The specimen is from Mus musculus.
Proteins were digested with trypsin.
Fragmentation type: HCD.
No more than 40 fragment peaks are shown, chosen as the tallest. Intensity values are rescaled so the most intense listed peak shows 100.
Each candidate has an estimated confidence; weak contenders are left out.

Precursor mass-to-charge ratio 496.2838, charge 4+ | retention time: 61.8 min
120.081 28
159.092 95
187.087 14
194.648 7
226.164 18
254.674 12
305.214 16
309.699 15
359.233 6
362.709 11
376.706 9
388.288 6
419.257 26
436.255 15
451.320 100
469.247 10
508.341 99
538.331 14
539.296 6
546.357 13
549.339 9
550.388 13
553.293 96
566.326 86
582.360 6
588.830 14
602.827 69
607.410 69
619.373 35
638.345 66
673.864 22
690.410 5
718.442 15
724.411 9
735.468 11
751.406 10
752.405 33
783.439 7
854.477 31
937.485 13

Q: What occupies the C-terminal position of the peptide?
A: Lysine (K).

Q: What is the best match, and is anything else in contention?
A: [+304.2071]-MISFAHNVAAQGK[+304.2071], probability 0.99

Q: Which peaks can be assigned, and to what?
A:
451.320 → y1
508.341 → y2
553.293 → b7++
602.827 → b8++
638.345 → b9++
619.373 → y3-NH3
854.477 → b5
120.081 → imm(F)
673.864 → b10++
226.164 → y1++
305.214 → intact tag
436.255 → b1
254.674 → y2++
549.339 → b2
783.439 → b4
690.410 → y4-NH3